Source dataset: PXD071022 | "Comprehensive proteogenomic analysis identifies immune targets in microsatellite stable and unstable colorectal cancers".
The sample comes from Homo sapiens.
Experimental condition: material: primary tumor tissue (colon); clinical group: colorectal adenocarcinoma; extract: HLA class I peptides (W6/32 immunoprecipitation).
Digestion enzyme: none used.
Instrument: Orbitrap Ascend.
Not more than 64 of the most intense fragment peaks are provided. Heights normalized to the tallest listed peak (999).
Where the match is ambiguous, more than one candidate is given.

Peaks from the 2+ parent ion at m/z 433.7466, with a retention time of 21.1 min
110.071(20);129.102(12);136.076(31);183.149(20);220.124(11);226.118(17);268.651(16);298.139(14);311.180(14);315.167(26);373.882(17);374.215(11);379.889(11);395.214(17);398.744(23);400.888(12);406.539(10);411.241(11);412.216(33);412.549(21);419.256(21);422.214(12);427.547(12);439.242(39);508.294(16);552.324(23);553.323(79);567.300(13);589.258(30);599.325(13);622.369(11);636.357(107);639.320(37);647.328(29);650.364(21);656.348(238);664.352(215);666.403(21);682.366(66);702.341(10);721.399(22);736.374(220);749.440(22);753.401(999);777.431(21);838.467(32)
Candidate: LPGRQPQA (0.99)
Calculated monoisotopic mass: 865.4770 Da
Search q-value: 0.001
From protein: Leukocyte immunoglobulin-like receptor subfamily B member 2 (LILRB2, Q8N423)
Location: 267-274
Protein's organism: Homo sapiens
Neutral mass: 865.479 Da
Order not shown by the fragments: R4-Q5, P6-Q7
Matched peaks: 315.167 (y3 +PQA); 599.325 (y5 +RQ); 656.348 (y6 +G); 753.401 (y7 +P); 552.324 (b5); 777.431 (b7 +PQ); 298.139 (y3-NH3); 639.320 (y6-NH3); 736.374 (y7-NH3); 183.149 (a2); 749.440 (a7); 226.118 (int. QP); 311.180 (int. PGR); 439.242 (int. PGRQ); 664.352 (int. PGRQPQ)